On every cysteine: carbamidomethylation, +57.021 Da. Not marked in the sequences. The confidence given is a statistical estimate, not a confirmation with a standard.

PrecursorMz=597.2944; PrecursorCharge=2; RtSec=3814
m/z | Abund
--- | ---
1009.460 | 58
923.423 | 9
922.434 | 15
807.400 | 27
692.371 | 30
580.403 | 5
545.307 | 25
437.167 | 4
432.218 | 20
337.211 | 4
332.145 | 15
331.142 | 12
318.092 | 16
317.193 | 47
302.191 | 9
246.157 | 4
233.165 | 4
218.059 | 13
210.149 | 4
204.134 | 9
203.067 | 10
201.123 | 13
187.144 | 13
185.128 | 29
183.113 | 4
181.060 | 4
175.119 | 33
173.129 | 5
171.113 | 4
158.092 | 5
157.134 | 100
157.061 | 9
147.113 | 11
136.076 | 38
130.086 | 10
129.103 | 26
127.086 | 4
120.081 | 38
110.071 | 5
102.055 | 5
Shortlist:
* ALSDDFLDAAR, probability 99%
Modified residues: none | Chemical formula: C51H80N14O19 | Precursor mass error: +1.5 ppm | Explained intensity: 69% | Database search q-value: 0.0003
Labelled peaks:
120.081  imm F
157.134  a2
158.092  y1-NH3
173.129  int(LS-CO)
175.119  y1
183.113  int(LS-H2O)
185.128  b2
201.123  int(LS)
203.067  int(SD)
246.157  y2
317.193  y3
318.092  int(SDD)
432.218  y4
545.307  y5
692.371  y6
807.400  y7
922.434  y8
1009.460  y9

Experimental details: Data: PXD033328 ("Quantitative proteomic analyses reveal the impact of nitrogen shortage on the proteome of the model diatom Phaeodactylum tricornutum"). Sample source (organism): Phaeodactylum tricornutum. Sample details: strain: Pt1 CCMP2561; material: cells; time: 7 days. Digestion protease: trypsin. Run on Q Exactive HF, fragmented with HCD.